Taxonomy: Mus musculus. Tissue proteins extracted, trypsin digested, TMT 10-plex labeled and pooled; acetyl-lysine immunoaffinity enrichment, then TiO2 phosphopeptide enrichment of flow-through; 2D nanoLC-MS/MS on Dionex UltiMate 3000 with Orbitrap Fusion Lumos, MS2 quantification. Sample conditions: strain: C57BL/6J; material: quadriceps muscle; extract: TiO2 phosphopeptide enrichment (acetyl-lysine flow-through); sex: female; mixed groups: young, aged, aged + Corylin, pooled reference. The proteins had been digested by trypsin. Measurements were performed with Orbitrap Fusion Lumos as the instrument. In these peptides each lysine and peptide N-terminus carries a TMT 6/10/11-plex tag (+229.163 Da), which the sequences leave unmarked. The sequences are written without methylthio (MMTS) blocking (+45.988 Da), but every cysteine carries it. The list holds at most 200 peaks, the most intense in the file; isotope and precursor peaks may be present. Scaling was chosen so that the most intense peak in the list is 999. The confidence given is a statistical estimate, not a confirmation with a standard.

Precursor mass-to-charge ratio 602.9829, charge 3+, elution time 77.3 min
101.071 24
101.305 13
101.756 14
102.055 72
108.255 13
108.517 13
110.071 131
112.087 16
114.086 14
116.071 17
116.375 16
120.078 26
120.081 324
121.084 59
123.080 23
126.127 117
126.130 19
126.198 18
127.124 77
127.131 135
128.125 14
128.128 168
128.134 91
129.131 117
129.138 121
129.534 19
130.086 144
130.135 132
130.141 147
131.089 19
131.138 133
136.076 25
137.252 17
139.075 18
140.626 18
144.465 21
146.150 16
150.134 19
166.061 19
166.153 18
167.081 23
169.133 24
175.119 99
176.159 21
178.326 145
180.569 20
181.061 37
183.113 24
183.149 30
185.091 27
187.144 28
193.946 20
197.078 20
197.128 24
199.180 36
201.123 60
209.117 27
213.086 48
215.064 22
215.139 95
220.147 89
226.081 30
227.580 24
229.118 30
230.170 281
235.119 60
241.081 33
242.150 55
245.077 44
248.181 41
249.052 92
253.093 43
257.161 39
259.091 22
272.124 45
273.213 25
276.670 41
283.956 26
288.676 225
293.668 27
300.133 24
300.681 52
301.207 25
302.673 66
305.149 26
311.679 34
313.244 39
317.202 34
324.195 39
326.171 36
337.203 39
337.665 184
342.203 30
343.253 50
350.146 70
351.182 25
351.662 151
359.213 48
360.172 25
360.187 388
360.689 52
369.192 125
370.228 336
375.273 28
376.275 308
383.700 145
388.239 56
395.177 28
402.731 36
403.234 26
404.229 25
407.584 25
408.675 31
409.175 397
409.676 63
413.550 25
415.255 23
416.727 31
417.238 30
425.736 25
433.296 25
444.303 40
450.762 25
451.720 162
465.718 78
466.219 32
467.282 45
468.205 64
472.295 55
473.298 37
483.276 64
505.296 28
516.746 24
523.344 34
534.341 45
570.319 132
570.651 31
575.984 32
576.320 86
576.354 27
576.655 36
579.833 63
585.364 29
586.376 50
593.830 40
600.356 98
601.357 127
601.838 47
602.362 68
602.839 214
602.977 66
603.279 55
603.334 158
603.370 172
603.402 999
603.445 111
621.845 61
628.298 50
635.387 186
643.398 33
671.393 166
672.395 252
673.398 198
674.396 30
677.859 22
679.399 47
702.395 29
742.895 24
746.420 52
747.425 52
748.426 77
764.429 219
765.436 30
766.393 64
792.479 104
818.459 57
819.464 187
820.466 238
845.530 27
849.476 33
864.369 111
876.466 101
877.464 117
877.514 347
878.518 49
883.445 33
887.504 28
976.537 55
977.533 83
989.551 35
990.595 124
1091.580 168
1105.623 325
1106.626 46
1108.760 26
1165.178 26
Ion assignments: y1 (175.119), y4 (534.341), y5 (635.387), y6 (764.429), y7 (877.514), y8 (990.595), y9 (1105.623), y10(2+) (621.845), b1 (301.207), b2 (468.205), b4(2+) (351.662), b5(2+) (409.175), b6(2+) (465.718), y2-17 (257.161), y3-17 (404.229), y6-18 (746.420), b2-98 (370.228), b3-98 (467.282), b4-98(2+) (302.673), b5-98(2+) (360.187), b6-98(2+) (416.727), b9-18(2+) (628.298), a1 (273.213), precursor-98(3+) (570.319), DIL internal (342.203), PHD internal (350.146), immonium E (102.055), immonium H (110.071), immonium R-17 (112.087), immonium F (120.081), cleaved tag (230.170), reporter ion (126.127), reporter ion (126.130), reporter ion (127.124), reporter ion (127.131), reporter ion (128.125), reporter ion (128.128), reporter ion (128.134), reporter ion (129.131), reporter ion (129.138), reporter ion (130.135), reporter ion (130.141), reporter ion (131.138), immonium F+i (121.084), b5-98(2+)+i (360.689), b5(2+)+i (409.676), b6(2+)+i (466.219), precursor-98(3+)+i (570.651), y6+i (765.436), y7+i (878.518), y9+i (1106.626)
Possible identities:
1. AS(+79.97)PHDILETIFVR 99%
Modifications: phosphorylation on S2; Calculated monoisotopic mass: 1805.9280 Da; Share of listed intensity explained: 39%; Bonds covered: 10 of 12; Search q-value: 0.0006; Protein: Autophagy-related protein 13 (Atg13, Q91YI1); Protein positions: 359-371; Protein's organism: Mus musculus; Observed mass: 1805.927 Da; Residues whose order the peaks leave open: I10-V12